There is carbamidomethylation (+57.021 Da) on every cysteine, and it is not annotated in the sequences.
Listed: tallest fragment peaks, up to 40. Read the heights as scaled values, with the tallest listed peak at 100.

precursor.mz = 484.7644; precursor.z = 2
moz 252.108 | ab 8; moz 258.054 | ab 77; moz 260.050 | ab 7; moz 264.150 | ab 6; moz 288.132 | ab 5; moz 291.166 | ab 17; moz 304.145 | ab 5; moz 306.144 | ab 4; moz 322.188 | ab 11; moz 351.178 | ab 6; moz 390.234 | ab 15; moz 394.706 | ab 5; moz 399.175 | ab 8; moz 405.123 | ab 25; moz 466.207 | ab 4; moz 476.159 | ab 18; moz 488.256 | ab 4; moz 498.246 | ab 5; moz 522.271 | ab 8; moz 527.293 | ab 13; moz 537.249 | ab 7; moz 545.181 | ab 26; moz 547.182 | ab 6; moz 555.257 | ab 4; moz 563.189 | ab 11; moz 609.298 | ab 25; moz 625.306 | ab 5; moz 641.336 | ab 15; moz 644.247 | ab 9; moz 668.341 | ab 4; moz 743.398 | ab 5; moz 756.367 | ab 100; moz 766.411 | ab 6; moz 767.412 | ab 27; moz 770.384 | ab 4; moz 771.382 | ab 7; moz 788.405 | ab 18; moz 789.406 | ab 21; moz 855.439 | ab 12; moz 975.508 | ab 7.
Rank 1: IVFSAEFR, 0.99
Modifications: none
Calculated mass: 967.5127 Da
Error: +1.6 ppm
Backbone bonds with an ion: 5 of 7
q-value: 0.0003
Order taken from the database: A5-E6, F7-R8
Matched peaks: 322.188 y2 | 522.271 y4 | 609.298 y5 | 756.367 y6 | 855.439 y7 | 288.132 int(FSA-H2O) | 306.144 int(FSA)

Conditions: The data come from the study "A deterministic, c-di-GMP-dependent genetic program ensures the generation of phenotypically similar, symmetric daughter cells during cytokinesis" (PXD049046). The specimen is from Myxococcus xanthus. The sample: material: cells; treatment: biotin 100 µM and cephalexin 35 µg/ml; time: 4 h; medium: 1% CTT liquid medium; extract: streptavidin enrichment of biotinylated proteins, on-bead tryptic digest. Digest: trypsin. The fragmentation method was HCD, and the measurements were made on Orbitrap Exploris 480.